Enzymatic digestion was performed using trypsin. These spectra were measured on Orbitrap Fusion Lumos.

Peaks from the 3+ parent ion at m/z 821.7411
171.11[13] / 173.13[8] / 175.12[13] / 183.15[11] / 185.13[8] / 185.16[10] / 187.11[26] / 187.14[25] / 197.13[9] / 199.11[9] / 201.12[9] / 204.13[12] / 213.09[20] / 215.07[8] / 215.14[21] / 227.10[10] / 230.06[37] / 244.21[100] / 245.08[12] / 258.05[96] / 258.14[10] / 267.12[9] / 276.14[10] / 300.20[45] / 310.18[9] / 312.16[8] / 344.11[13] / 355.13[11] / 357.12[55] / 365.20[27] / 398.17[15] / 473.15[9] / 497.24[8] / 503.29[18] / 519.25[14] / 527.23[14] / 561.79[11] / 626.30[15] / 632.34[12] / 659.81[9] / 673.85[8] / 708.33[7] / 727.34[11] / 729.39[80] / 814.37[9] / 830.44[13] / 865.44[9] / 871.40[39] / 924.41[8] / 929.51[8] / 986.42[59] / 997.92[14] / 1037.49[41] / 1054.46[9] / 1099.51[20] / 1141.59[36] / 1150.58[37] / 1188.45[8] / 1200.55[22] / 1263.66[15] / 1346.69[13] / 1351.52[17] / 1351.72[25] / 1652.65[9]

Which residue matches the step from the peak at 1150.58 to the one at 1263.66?
Observed difference: 113.08. Matching residue: leucine or isoleucine (L/I). Residue mass: 113.08.

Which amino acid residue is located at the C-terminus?
The residue is lysine (K).

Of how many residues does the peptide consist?
It has 23 residues.

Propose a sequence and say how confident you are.
IGSLEVHEGDILTIDGSTGC(+57.02)VYK, probability 0.99

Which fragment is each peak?
171.11 is b2, 258.14 is b3, 310.18 is y2, 519.25 is b10++, 626.30 is y5, 632.34 is b12++, 673.85 is b13-H2O++, 727.34 is y6, 814.37 is y7, 865.44 is b8, 871.40 is y8, 986.42 is y9, 1037.49 is b10, 1099.51 is y10, 1150.58 is b11, 1200.55 is y11, 1263.66 is b12, 1346.69 is b13-H2O

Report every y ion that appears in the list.
y2, y5, y6, y7, y8, y9, y10 and y11.